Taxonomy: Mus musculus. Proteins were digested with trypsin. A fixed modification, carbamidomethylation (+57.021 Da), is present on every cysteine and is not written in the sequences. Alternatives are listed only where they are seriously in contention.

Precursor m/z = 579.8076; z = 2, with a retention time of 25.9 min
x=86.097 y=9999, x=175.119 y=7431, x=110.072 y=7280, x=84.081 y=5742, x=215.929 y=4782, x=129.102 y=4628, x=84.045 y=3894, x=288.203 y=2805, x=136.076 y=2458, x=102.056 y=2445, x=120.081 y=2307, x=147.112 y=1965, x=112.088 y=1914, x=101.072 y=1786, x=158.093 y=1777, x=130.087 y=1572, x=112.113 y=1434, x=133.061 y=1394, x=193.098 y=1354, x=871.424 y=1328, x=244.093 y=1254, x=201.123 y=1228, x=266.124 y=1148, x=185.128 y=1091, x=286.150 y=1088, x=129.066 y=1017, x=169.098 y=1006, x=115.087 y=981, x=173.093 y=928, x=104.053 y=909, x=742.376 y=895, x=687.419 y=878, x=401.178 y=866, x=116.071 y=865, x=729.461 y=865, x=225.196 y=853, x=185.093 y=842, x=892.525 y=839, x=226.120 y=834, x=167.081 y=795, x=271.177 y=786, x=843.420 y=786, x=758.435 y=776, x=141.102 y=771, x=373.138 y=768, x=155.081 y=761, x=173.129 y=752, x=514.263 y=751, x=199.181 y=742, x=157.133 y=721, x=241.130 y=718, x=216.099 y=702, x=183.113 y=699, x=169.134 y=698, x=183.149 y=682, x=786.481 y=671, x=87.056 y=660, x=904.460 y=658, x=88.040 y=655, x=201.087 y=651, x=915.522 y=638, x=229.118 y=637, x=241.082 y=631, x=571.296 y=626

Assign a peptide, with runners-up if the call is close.
REDLVEEIR
ID confidence: firm, 99%

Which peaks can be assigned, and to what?
mz,ion
84.045,immonium E-H2O
86.097,immonium L/I
88.040,immonium D
102.056,immonium E
112.088,immonium R-NH3
158.093,y(1)-NH3
175.119,y(1)
271.177,y(2)-NH3
286.150,b(2)
288.203,y(2)
401.178,b(3)
514.263,b(4)
571.296,precursor-NH3++
742.376,b(6)
758.435,y(6)
843.420,a(7)
871.424,b(7)

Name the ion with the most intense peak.
Assignment for m/z 86.097: immonium L/I, i.e. the immonium ion of leucine or isoleucine.

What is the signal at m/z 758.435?
Peak m/z 758.435 -> y(6): the last 6 residues (LVEEIR), charge 1+.